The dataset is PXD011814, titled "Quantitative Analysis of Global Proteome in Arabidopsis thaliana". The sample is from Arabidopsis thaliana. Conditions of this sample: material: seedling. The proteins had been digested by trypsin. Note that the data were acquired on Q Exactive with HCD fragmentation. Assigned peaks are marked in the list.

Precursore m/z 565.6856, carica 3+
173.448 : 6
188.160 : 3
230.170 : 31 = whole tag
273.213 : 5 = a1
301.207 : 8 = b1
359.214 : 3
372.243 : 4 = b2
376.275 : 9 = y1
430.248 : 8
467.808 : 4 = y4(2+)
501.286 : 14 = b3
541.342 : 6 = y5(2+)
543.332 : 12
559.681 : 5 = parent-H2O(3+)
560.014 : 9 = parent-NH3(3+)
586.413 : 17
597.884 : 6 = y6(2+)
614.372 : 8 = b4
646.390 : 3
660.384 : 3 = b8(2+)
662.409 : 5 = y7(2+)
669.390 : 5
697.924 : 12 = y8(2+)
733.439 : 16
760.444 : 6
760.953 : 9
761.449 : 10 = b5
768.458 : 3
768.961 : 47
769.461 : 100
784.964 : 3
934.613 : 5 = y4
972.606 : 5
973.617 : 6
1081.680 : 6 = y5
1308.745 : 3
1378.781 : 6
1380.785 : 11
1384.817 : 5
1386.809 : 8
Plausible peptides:
1) [+229.1629]-AAEIFSNK[+229.1629]K[+229.1629], probability 99%
PTMs: a TMT 6/10/11-plex tag on the N-terminus, a TMT 6/10/11-plex tag on K8 and a TMT 6/10/11-plex tag on K9
Elemental formula: C69[13C]12H134N15[15N]3O20
Theoretical neutral mass: 1694.0335 Da
Error: +0.8 ppm
Share of listed intensity explained: 35%
Observed mass: 1694.035 Da
Order not fixed by the main ion series: S6-K8